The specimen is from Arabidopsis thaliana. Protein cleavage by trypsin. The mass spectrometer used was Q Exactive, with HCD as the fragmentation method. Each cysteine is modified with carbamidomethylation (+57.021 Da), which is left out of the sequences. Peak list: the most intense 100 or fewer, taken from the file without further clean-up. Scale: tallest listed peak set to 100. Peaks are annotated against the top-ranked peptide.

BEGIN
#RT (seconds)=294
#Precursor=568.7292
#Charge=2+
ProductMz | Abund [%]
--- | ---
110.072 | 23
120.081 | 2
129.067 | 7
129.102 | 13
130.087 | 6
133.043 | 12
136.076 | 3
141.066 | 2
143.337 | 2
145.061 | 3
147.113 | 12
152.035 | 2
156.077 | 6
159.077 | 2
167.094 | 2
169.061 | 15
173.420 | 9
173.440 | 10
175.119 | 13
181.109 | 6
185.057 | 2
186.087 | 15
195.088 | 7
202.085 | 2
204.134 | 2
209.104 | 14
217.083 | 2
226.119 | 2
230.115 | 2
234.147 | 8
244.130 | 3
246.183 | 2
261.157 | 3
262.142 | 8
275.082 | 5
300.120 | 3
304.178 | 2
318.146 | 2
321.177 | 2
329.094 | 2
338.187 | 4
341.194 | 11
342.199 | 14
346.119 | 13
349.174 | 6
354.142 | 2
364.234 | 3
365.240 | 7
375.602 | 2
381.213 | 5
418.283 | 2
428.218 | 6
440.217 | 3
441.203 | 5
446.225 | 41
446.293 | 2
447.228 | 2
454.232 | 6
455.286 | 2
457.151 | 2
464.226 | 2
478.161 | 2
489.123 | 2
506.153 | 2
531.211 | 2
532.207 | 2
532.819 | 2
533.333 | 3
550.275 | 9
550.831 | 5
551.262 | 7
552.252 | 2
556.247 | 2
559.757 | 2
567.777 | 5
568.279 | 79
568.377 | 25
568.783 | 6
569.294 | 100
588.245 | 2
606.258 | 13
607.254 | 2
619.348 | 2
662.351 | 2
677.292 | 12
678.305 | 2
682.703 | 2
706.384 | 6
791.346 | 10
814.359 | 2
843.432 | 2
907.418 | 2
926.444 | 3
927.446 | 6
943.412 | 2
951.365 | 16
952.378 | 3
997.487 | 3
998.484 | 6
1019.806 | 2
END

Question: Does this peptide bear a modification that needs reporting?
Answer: Modifications to report: none.

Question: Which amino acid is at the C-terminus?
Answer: Lysine (K).

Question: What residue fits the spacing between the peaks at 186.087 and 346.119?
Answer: The match is cysteine (C) with carbamidomethylation: gap 160.032, residue mass 160.031.

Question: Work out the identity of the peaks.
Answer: 147.113 y1 +K, 262.142 y2 +D, 349.174 y3 +S, 446.225 y4 +P, 606.258 y5 +C, 677.292 y6 +A, 791.346 y7 +N, 951.365 y8 +C, 186.087 b2 +GQ, 346.119 b3 +C, 129.102 y1-H2O, 130.087 y1-NH3, 244.130 y2-H2O, 428.218 y4-H2O, 588.245 y5-H2O, 531.211 y9-H2O^2, 169.061 b2-NH3, 329.094 b3-NH3, 300.120 int PSD, 506.153 int CNAC, 133.043 imm. C(cam), 447.228 y4 isotope

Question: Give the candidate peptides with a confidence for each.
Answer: GQCNACPSDK (prob. 0.99)

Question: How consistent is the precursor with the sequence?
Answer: Theoretical m/z = 568.7266, thus error = +4.6 ppm.

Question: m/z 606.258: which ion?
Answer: m/z 606.258, ion y5, the last 5 residues (CPSDK), charge 1+.